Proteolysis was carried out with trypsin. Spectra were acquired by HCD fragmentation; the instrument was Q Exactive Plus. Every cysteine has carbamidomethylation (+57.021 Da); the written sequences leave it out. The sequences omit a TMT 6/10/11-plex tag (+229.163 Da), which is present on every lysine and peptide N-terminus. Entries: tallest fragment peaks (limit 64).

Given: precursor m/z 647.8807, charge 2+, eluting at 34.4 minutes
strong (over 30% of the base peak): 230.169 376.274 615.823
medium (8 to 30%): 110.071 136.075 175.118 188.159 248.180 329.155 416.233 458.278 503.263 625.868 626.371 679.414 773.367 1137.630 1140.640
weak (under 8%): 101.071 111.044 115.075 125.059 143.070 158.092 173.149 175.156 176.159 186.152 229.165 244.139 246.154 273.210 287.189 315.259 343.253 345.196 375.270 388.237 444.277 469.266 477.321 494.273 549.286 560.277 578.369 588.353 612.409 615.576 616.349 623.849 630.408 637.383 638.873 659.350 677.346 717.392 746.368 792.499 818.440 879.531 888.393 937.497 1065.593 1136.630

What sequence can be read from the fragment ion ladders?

The uncharged mass of the precursor at m/z 647.8807 (2+) is 1293.747 Da.

For the y series, read from the C-terminus and start from water plus a proton (19.018):
y1 376.274: +357.256 = K(+229.16)
y2 477.321: +101.047 = T
y3 578.369: +101.048 = T
y4 679.414: +101.045 = T
y5 792.499: +113.085 = L/I
y6 879.531: +87.032 = S
The last y ion falls 415.22 short of MH+, which corresponds to maybe W, or A + D, or E + G, after taking off the terminal +229.16; order not shown

We read the b series from the N-terminus, starting from a proton (1.007):
b1 287.189: +286.182 = G with the terminal +229.16
b2 416.233: +129.044 = E
b3 503.263: +87.030 = S
b4 616.349: +113.086 = L/I
b5 717.392: +101.043 = T
b6 818.440: +101.048 = T
Step from the last b ion to MH+ less water: 458.30 = maybe K(+229.16) + T; order not shown

Sequence matched: GESLTTTK (theoretical mass 1293.755 Da). Telling L from I takes more than these masses.

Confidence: confident, 99%
Identified fragments:
- cleaved tag, 230.169
- b1, 287.189
- y1, 376.274
- a2, 388.237
- b2, 416.233
- y2, 477.321
- b3, 503.263
- y3, 578.369
- a4, 588.353
- b4, 616.349
- precursor-H2O^2, 638.873
- y4, 679.414
- b5, 717.392
- y5, 792.499
- b6, 818.440
- y6, 879.531